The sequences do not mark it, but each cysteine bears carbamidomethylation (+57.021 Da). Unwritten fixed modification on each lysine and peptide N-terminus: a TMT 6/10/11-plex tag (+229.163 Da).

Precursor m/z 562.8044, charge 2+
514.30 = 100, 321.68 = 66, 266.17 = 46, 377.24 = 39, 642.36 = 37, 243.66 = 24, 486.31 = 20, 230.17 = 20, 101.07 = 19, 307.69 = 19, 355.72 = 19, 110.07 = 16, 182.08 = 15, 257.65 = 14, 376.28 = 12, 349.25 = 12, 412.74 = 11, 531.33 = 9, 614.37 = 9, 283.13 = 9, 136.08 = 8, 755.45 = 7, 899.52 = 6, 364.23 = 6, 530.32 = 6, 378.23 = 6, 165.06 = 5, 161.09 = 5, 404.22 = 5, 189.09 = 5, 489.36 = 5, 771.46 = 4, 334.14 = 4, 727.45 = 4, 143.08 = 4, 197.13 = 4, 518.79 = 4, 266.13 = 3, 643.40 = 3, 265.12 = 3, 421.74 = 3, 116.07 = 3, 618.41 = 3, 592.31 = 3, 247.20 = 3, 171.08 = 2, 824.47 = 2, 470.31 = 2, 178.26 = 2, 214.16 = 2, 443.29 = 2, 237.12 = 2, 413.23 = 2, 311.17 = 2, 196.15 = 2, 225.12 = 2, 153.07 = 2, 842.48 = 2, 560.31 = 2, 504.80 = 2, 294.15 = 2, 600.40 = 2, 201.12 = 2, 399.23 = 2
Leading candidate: FHQLSTY - very high, 98%
PTMs: only the fixed ones | Elemental formula: C50[13C]4H78N11[15N]O14 | Mass error: +6.9 ppm | Explained intensity: 54% | Backbone bonds with an ion: 6 of 6 | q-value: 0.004 | Protein match: DNA helicase RecQ (Dhaf_2928, B8FYM8) | Protein's organism: Desulfitobacterium hafniense | Cleavage: one end was not made by the enzyme | Residues whose order the peaks leave open: none
Explained peaks:
ion	m/z
imm Q	101.07
imm H	110.07
imm Y	136.08
int ST-CO	161.09
int ST-H2O	171.08
y1	182.08
int ST	189.09
int LS	201.12
whole tag	230.17
y2-H2O	265.12
int HQ	266.13
y2	283.13
a1	349.25
b1	377.24
b4^2	378.23
b5-H2O^2	412.74
b5-NH3^2	413.23
b5^2	421.74
a2	486.31
b2	514.30
a3	614.37
b3	642.36
a4	727.45
b4	755.45
b5-H2O	824.47
b5	842.48

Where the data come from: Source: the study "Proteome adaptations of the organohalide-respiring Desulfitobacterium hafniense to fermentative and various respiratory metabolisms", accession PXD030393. The sample derives from Desulfitobacterium hafniense DCB-2. Sample details: strain: DCB-2; material: cells; extract: OFF-Gel peptide fraction; fraction: 09. The protease used was trypsin. Tandem mass spectra were obtained on Orbitrap Fusion Lumos by means of HCD fragmentation.